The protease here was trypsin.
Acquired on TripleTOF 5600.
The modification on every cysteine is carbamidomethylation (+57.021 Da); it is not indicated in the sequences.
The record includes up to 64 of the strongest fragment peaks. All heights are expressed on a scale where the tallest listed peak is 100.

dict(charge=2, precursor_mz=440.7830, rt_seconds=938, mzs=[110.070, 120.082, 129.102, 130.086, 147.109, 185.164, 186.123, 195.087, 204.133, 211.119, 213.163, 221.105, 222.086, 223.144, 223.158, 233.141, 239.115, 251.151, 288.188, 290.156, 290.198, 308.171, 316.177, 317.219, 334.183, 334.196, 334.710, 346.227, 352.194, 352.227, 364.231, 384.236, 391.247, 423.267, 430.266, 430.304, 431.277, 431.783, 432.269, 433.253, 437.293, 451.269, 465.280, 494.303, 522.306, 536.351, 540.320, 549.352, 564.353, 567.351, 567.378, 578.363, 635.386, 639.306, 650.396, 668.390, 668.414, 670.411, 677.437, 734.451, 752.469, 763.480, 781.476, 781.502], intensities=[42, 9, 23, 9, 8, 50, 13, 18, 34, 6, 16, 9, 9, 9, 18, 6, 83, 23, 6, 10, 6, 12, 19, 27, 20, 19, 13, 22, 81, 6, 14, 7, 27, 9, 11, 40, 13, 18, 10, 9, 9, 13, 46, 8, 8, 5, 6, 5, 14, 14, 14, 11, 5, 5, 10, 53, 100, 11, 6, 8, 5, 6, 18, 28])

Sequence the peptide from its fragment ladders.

A neutral mass of 879.551 Da follows from the precursor at m/z 440.7830 with charge 2+.

The y ladder begins at 19.018 (water plus a proton) and is read from the C-terminus:
y1 147.109: +128.091 = K
y2 204.133: +57.024 = G
y3 317.219: +113.086 = L/I
y4 430.304: +113.085 = L/I
y5 567.351: +137.047 = H
y6 668.414: +101.063 = T
y7 781.502: +113.088 = L/I
Final y -> MH+: 99.06 = V

b ions in order from the N-terminus, measured from a proton (1.007):
b2 213.163: +212.156 = possibly L/I + V
b4 451.269: +238.106 = possibly H + T
b5 564.353: +113.084 = L/I
b6 677.437: +113.084 = L/I
b7 734.451: +57.014 = G
Between the last b ion and the whole peptide (MH+ - H2O): 128.10 = K

The match is VLTHLLGK (calculated mass 879.554 Da). Note that the steps do not separate L from I.

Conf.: secure, 99%
Fragment ions: {"Imm-H": 110.070, "y1-H2O": 129.102, "y1-NH3": 130.086, "y1": 147.109, "a2": 185.164, "y2-H2O": 186.123, "y2": 204.133, "int. TH-CO": 211.119, "b2": 213.163, "int. TH-H2O": 221.105, "int. HL-CO": 223.158, "int. TH": 239.115, "int. HL": 251.151, "y3": 317.219, "int. LTH-H2O": 334.183, "y6 2+": 334.710, "int. LTH": 352.194, "int. HLL": 364.231, "y7 2+": 391.247, "a4": 423.267, "y4": 430.304, "precursor-H2O 2+": 431.783, "precursor-NH3 2+": 432.269, "b4-H2O": 433.253, "b4": 451.269, "int. LTHL": 465.280, "a5": 536.351, "b5": 564.353, "y5": 567.351, "y6-H2O": 650.396, "y6": 668.414, "b6": 677.437, "b7": 734.451, "y7-H2O": 763.480, "y7": 781.502}